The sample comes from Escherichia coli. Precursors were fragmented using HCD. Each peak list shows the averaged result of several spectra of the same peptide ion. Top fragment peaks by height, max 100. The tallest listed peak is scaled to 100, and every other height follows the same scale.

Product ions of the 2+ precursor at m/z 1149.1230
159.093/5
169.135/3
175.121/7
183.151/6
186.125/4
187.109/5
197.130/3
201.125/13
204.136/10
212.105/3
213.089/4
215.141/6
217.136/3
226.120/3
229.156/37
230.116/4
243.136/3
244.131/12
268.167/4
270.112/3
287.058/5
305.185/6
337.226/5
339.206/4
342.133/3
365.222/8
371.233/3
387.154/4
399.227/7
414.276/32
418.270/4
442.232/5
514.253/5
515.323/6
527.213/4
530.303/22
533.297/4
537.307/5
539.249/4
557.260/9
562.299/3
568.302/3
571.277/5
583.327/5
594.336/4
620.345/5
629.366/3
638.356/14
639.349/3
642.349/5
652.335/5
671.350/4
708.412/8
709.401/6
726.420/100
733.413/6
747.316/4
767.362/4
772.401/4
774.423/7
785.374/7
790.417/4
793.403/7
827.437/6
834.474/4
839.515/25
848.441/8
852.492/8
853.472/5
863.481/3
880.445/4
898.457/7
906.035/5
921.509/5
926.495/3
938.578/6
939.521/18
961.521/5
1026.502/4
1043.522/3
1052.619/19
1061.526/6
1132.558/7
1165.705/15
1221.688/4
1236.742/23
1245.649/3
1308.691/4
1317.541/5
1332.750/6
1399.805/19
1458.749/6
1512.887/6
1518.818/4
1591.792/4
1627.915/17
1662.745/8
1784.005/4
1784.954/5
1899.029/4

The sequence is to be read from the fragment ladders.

The precursor at m/z 1149.1230, charge 2+, has a neutral mass of 2296.231 Da.

From a start of water plus a proton (19.018), the y ions read from the C-terminal end:
y2 204.136: +185.118 = a gap consistent with G + K
y4 414.276: +210.140 = a gap consistent with L/I + P
y5 515.323: +101.047 = T
y6 629.366: +114.043 = N
y7 726.420: +97.054 = P
y8 839.515: +113.095 = L/I
y9 938.578: +99.063 = V
y10 1052.619: +114.041 = N
y11 1165.705: +113.086 = L/I
y12 1236.742: +71.037 = A
y13 1399.805: +163.063 = Y
y14 1512.887: +113.082 = L/I
y15 1627.915: +115.028 = D
y(n) 1784.005: +156.090 = a gap consistent with R, or G + V
y(n) 1899.029: +115.024 = D
The gap from the last y ion to the whole peptide (MH+) is 398.21, which corresponds to a stretch that the mass alone does not identify

b series read N-terminus first; origin at a proton (1.007):
b(n) 399.227: +398.220 = a stretch that the mass alone does not identify
b(n) 514.253: +115.026 = D
b(n) 571.277: +57.024 = G
b(n) 785.374: +214.097 = a gap consistent with D + V
b(n) 898.457: +113.083 = L/I
b(n) 1061.526: +163.069 = Y
b(n) 1132.558: +71.032 = A
b(n) 1245.649: +113.091 = L/I
b(n) 1458.749: +213.100 = a gap consistent with N + V

Across the two ladders, b 571.277 to the complement of y 1627.915: 99.05 = V

These steps get as far as <gap 398.220>DGVDLYALNVLPNT<gap 210.140><gap 185.118>, leaving the gaps open. Read L as L or I.

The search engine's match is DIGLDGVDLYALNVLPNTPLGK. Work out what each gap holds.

398.220 = DIGL (calculated 398.217)
210.140 = PL (calculated 210.137)
185.118 = GK (calculated 185.116)
The peptide's calculated mass is 2296.231 Da.

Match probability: 99%
Identified fragments: 186.13 = y2-H2O+ | 187.11 = y2-NH3+ | 201.13 = a2+ | 204.14 = y2+ | 212.11 = PN internal | 268.17 = PLG internal | 371.23 = a4+ | 387.15 = DGVD internal | 399.23 = b4+ | 414.28 = y4+ | 514.25 = b5+ | 515.32 = y5+ | 571.28 = b6+ | 629.37 = y6+ | 652.34 = b7-H2O+ | 708.41 = y7-H2O+ | 709.40 = y7-NH3+ | 726.42 = y7+ | 767.36 = b8-H2O+ | 785.37 = b8+ | 839.52 = y8+ | 880.45 = b9-H2O+ | 898.46 = b9+ | 938.58 = y9+ | 1043.52 = b10-H2O+ | 1052.62 = y10+ | 1061.53 = b10+ | 1132.56 = b11+ | 1165.71 = y11+ | 1236.74 = y12+ | 1245.65 = b12+ | 1399.81 = y13+ | 1458.75 = b14+ | 1512.89 = y14+ | 1627.92 = y15+ | 1784.01 = y17+ | 1899.03 = y18+